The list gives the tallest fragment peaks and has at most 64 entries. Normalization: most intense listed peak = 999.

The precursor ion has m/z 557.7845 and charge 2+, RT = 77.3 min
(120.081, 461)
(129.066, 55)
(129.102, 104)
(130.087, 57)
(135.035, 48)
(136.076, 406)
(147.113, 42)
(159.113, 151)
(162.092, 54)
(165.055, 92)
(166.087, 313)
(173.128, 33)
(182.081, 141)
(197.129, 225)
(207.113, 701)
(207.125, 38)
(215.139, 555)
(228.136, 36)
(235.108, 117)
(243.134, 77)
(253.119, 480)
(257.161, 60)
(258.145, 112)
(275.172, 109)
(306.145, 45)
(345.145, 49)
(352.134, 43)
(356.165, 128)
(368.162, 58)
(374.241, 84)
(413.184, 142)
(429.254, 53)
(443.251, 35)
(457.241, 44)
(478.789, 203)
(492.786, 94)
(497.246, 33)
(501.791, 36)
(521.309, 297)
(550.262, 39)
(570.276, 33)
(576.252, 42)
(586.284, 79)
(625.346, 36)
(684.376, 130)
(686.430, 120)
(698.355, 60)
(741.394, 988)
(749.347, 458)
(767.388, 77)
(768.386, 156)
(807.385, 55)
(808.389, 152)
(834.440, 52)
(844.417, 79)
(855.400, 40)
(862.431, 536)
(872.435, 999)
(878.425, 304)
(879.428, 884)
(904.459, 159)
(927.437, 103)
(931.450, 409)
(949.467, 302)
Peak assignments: 120.08: immonium F; 129.10: y1-H2O; 130.09: y1-NH3; 136.08: immonium Y; 147.11: y1; 215.14: a2; 243.13: b2; 257.16: y2-H2O; 258.15: y2-NH3; 275.17: y2; 352.13: int MGY; 356.17: b3-H2O; 368.16: int GYF; 374.24: y3; 413.18: b4-H2O; 521.31: y4; 576.25: b5-H2O; 684.38: y5; 741.39: y6; 855.40: y7-NH3; 872.44: y7
Call: EIMGYFVQK (confident, 99%)
Protein: Myosin-binding protein C, fast-type (MYBPC2, Q14324)
Position in protein: 963-971
Organism: Homo sapiens
Precursor neutral mass: 1113.554 Da

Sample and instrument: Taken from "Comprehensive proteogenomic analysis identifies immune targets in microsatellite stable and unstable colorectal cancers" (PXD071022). In terms of species, the sample is from Homo sapiens. Sample conditions: material: primary tumor tissue (colon); clinical group: gastrointestinal stromal tumor; extract: HLA class I peptides (W6/32 immunoprecipitation). Was there a digestion step? No, the peptides were measured without protease treatment. Which instrument? Orbitrap Ascend.